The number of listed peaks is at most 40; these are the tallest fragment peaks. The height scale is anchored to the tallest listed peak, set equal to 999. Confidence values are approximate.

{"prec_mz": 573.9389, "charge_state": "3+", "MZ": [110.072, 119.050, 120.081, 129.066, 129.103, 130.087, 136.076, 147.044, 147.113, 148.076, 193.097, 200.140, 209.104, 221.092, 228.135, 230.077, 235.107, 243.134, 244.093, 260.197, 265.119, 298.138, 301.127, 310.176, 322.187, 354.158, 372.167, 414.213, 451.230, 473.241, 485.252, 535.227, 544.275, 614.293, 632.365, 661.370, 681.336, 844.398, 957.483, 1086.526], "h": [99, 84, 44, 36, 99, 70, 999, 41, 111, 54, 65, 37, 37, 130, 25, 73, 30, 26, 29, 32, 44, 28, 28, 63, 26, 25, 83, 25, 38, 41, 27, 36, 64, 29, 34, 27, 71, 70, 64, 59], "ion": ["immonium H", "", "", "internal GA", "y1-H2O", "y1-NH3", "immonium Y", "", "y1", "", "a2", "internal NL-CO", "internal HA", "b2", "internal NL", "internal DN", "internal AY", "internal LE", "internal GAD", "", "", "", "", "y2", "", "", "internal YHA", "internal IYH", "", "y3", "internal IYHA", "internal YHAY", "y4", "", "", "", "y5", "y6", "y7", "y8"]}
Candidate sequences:
* YGADNLEIYHAYYK: firm
Monoisotopic mass: 1718.7940 Da
Mass error: +0.5 ppm
Matched intensity: 82%
Observed mass: 1718.795 Da
Order not fixed by the main ion series: Y1-G2, A3-L6

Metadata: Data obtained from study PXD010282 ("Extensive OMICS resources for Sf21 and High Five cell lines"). Species in the dataset: Spodoptera frugiperda and Trichoplusia ni. Sample details: strain: Sf21; material: cells; extract: tryptic peptides, high pH reversed-phase prefractionated; method: MaxQuant Andromeda peak list, HCD FTMS. Proteolysis: trypsin. Fragment m/z values are singly charged equivalents where a charge could be assigned, and as recorded otherwise.